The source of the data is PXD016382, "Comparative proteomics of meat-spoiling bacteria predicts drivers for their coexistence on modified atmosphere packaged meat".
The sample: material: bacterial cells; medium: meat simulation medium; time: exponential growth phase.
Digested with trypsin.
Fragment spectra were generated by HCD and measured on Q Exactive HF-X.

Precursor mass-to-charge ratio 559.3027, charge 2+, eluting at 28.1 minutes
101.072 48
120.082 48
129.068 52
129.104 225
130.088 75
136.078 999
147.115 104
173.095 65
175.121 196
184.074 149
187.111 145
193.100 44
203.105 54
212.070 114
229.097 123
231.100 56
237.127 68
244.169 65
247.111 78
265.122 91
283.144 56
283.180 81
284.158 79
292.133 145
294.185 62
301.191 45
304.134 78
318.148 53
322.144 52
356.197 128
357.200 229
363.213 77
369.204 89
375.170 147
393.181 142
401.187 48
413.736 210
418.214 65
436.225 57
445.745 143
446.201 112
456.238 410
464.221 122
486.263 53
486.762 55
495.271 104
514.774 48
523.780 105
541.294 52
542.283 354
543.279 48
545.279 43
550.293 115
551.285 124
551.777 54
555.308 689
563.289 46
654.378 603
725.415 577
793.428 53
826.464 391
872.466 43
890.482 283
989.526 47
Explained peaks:
y1 +R	175.121
y2 +H(cam)	369.204
y3 +S	456.238
y4 +V	555.308
y5 +V	654.378
y6 +A	725.415
y6^2	363.213
y7 +T	826.464
y7^2	413.736
y8 +Y	989.526
y8^2	495.271
y9^2 +G	523.780
b2 +AG	129.068
b3 +Y	292.133
b4 +T	393.181
b5 +A	464.221
b6 +V	563.289
y8-H2O^2	486.263
y9-H2O^2	514.774
b4-H2O	375.170
b6-H2O	545.279
a2	101.072
a5	436.225
precursor-H2O^2	550.293
internal TA	173.095
internal VS	187.111
internal YT-CO	237.127
internal YT-H2O	247.111
internal YT	265.122
internal GYT-H2O	304.134
internal GYT	322.144
Y immonium	136.078
y8-H2O^2+i	486.762
Best hit: AGYTAVVSH(cam)R, very likely, 90%
Mods: carbamidomethylation on H9
Elemental formula: C48H76N16O15
Precursor error: +20.8 ppm
Share of listed intensity explained: 66%
Bonds covered: 9 of 9
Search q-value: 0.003
Observed mass: 1116.591 Da
Stretches of unproven order: none